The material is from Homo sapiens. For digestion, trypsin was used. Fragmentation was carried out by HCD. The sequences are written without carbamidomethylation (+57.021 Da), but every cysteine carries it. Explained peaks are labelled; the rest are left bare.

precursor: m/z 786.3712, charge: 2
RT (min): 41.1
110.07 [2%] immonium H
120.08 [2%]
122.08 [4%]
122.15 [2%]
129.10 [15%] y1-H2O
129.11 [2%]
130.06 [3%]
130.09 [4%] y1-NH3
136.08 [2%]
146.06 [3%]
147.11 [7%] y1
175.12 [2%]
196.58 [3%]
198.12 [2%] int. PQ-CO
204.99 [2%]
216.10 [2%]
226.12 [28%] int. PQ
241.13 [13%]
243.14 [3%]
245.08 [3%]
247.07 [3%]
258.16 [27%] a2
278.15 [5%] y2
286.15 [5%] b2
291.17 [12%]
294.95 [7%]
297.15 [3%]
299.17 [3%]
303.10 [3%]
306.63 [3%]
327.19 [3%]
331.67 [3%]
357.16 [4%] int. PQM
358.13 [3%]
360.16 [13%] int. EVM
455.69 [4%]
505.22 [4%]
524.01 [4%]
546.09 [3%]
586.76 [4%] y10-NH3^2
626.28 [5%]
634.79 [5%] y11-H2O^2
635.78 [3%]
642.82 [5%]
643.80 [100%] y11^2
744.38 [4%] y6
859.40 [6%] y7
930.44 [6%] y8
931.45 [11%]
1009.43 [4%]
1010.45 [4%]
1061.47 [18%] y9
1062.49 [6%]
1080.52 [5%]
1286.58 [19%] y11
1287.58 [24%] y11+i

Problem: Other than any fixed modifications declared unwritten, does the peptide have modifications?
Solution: No, there is none to report.

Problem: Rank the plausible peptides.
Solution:
1. WVPQMADHTEVMK - 99%

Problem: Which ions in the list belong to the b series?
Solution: b2.

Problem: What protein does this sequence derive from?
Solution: 3-hydroxy-3-methylglutaryl-CoA lyase, cytoplasmic (HMGCLL1, Q8TB92), residues 126 to 138.

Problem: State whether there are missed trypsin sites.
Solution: Zero.

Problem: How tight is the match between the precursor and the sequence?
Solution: Theoretical m/z = 786.3709, thus error = +0.4 ppm.